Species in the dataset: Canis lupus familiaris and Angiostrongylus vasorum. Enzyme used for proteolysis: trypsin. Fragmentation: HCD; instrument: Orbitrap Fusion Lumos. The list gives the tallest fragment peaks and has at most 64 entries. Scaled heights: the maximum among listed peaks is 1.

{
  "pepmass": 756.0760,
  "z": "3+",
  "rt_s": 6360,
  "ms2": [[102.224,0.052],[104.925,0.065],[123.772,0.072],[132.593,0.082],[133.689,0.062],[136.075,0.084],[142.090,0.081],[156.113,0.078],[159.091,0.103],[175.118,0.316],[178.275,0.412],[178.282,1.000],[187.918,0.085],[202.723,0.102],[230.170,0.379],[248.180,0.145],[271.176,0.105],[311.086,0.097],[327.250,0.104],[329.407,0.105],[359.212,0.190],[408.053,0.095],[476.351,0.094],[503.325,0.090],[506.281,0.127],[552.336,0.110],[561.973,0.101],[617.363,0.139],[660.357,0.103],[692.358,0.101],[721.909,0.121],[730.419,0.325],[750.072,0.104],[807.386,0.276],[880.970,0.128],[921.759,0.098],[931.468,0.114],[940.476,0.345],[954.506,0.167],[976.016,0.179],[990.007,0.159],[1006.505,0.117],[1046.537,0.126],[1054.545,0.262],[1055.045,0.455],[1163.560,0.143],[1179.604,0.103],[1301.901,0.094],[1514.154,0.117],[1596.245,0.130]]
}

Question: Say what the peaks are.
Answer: 159.091 imm W, 175.118 y1, 230.170 whole tag, 271.176 y2-NH3, 359.212 b1, 506.281 b2, 552.336 y7^2, 617.363 y5, 692.358 b3, 721.909 y10-NH3^2, 730.419 y10^2, 750.072 precursor-H2O^3, 807.386 b4, 880.970 y12^2, 931.468 b11-H2O^2, 940.476 b11^2, 954.506 y13^2, 990.007 b12^2, 1046.537 b13^2, 1163.560 b7

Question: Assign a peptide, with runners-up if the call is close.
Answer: [TMT6plex]-EFWDNLEK[TMT6plex]ETEVLR - 99%